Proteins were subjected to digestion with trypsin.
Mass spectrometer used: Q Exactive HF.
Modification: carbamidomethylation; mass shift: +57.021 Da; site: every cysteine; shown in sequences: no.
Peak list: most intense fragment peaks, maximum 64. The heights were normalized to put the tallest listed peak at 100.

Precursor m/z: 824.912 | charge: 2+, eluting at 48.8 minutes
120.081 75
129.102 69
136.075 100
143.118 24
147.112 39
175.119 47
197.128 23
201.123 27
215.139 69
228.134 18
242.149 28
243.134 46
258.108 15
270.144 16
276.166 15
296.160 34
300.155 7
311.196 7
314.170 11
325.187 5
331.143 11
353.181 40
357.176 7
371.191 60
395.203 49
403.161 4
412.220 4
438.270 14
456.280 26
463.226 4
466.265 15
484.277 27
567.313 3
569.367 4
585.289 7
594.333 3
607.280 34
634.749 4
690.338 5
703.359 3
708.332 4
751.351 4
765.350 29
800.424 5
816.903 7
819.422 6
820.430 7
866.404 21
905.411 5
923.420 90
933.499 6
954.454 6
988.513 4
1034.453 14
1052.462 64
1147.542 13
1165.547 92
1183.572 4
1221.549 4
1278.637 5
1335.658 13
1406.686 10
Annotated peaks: 175.119 is y1 +R, 395.203 is y3 +YG, 607.280 is y5 +PD, 708.332 is y6 +T, 765.350 is y7 +G, 866.404 is y8 +T, 923.420 is y9 +G, 1052.462 is y10 +E, 1165.547 is y11 +L, 1278.637 is y12 +I, 1335.658 is y13 +G, 1406.686 is y14 +A, 243.134 is b2 +EI, 314.170 is b3 +A, 371.191 is b4 +G, 484.277 is b5 +I, 905.411 is y9-H2O, 1034.453 is y10-H2O, 1147.542 is y11-H2O, 296.160 is b3-H2O, 353.181 is b4-H2O, 466.265 is b5-H2O, 215.139 is a2, 456.280 is a5, 242.149 is int(IAG), 300.155 is int(LEG), 357.176 is int(TGTP), 136.075 is immonium Y
Hits:
* EIAGILEGTGTPDYGR | firm
Chemical formula: C71H113N19O26
Calculated monoisotopic mass: 1647.8104 Da
Bonds covered: 12 of 15
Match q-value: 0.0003